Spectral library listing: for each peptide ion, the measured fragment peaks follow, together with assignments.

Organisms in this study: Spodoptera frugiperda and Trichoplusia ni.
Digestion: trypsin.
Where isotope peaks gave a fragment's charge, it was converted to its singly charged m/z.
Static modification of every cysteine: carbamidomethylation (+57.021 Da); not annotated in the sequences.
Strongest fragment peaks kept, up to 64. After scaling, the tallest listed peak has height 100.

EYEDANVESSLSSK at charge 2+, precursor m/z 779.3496
110.07 / 11
120.08 / 6
129.10 / 19 (y1-H2O)
130.09 / 8 (y1-NH3)
136.08 / 40 (imm(Y))
147.11 / 17 (y1)
159.08 / 4 (int(DA-CO))
173.13 / 4 (int(SL-CO))
175.12 / 12
186.09 / 6 (int(AN))
186.12 / 4 (int(NV-CO))
187.07 / 6 (int(DA))
197.13 / 4
199.07 / 9
201.12 / 5 (int(SL))
202.09 / 6
214.12 / 5 (int(NV))
216.13 / 4 (y2-H2O)
220.10 / 5
227.07 / 10 (int(ED-H2O))
234.14 / 20 (y2)
245.08 / 21 (int(ED))
247.11 / 71
265.12 / 100 (a2)
270.14 / 4
275.10 / 41 (b2-H2O)
293.11 / 21 (b2)
298.10 / 6 (int(EDA-H2O))
301.11 / 7 (int(DAN))
316.11 / 7 (int(EDA))
321.18 / 42 (y3)
343.16 / 4 (int(NVE))
367.12 / 4
376.15 / 4
400.18 / 4 (int(DANV))
404.15 / 15 (b3-H2O)
408.14 / 6 (int(YED))
412.14 / 4
434.26 / 13 (y4)
473.17 / 4
501.16 / 6
511.22 / 5
512.20 / 4
515.33 / 4
516.33 / 8
519.17 / 23 (b4-H2O)
521.29 / 19 (y5)
529.22 / 4
577.34 / 3
590.21 / 7 (b5-H2O)
608.32 / 41 (y6)
719.36 / 13 (y7-H2O)
736.34 / 4
737.37 / 53 (y7)
802.35 / 9
803.33 / 10
836.44 / 31 (y8)
933.45 / 7 (y9-NH3)
950.48 / 30 (y9)
1021.52 / 19 (y10)
1136.54 / 23 (y11)
1247.58 / 5 (y12-H2O)
1265.59 / 17 (y12)
1385.62 / 5
Match confidence: almost certain, 99%

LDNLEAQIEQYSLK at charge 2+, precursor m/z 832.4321
129.10 / 13 (y1-H2O)
130.09 / 10 (y1-NH3)
136.08 / 7 (imm(Y))
147.11 / 24 (y1)
183.11 / 15
185.16 / 33
200.10 / 13 (int(AQ))
200.14 / 36 (int(NL-CO))
201.12 / 20 (a2)
211.11 / 5 (b2-H2O)
213.16 / 11
215.14 / 5 (int(LE-CO))
228.13 / 25 (int(NL))
229.12 / 54 (b2)
230.08 / 31 (int(DN))
240.10 / 6 (int(EQ-H2O))
243.13 / 16 (int(LE))
245.08 / 6
258.11 / 10 (int(EQ))
260.20 / 13 (y2)
263.14 / 7
298.14 / 16
305.18 / 8
311.14 / 10 (int(EAQ-H2O))
315.17 / 11 (a3)
325.15 / 9 (b3-H2O)
326.13 / 9 (b3-NH3)
329.15 / 12 (int(EAQ))
343.16 / 100 (b3)
344.15 / 13
347.23 / 34 (y3)
357.18 / 12 (int(NLE))
371.19 / 13 (int(QIE))
393.21 / 10
409.17 / 5
411.23 / 11
424.22 / 5
427.18 / 9
428.25 / 22 (a4)
442.23 / 11 (int(LEAQ))
455.18 / 10
456.24 / 9 (b4)
457.24 / 12
472.20 / 9
490.19 / 6
510.29 / 34 (y4)
526.21 / 5
540.27 / 6
568.26 / 7 (b5-NH3)
621.33 / 13 (y5-NH3)
638.35 / 21 (y5)
696.36 / 8
733.35 / 5
749.37 / 10
767.39 / 37 (y6)
809.44 / 10
880.48 / 31 (y7)
991.51 / 16 (y8-NH3)
1008.54 / 19 (y8)
1079.57 / 54 (y9)
1152.58 / 11
1190.60 / 11 (y10-H2O)
1208.62 / 38 (y10)
1321.70 / 7 (y11)
Match confidence: almost certain, 99%

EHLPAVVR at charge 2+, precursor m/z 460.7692
110.07 / 13 (imm(H))
112.09 / 1 (imm(R-NH3))
116.07 / 2
120.08 / 1
129.10 / 3
130.09 / 1
136.08 / 42
141.10 / 2 (int(PA-CO))
143.12 / 4 (int(AV-CO))
147.11 / 1
156.08 / 3
158.09 / 3 (y1-NH3)
166.06 / 5
169.10 / 8 (int(PA))
171.11 / 2 (int(AV))
175.12 / 28 (y1)
176.08 / 4
183.11 / 3
194.09 / 2
199.14 / 1 (int(VV))
201.12 / 5
204.08 / 3
207.11 / 1
221.10 / 24
223.16 / 6 (int(HL-CO))
229.12 / 1
239.11 / 4 (a2)
249.10 / 60 (b2-H2O)
249.16 / 16
250.08 / 6
251.15 / 6 (int(HL))
257.16 / 4 (y2-NH3)
267.11 / 61 (b2)
268.17 / 13 (int(PAV))
274.19 / 2 (y2)
279.14 / 2
303.21 / 23
323.68 / 1
334.19 / 3
339.24 / 2
353.25 / 1
356.23 / 2 (y3-NH3)
362.18 / 8 (b3-H2O)
367.23 / 3 (int(PAVV))
373.26 / 1 (y3)
380.19 / 18 (b3)
381.25 / 1 (int(LPAV))
392.18 / 1
418.24 / 2
444.29 / 4 (y4)
524.25 / 1
524.32 / 6 (y5-NH3)
531.33 / 4
541.35 / 100 (y5)
588.26 / 1
591.29 / 2
637.41 / 2 (y6-NH3)
644.33 / 1
646.35 / 15
653.32 / 2
654.43 / 30 (y6)
752.39 / 1
759.44 / 5
773.37 / 1
Match confidence: almost certain, 99%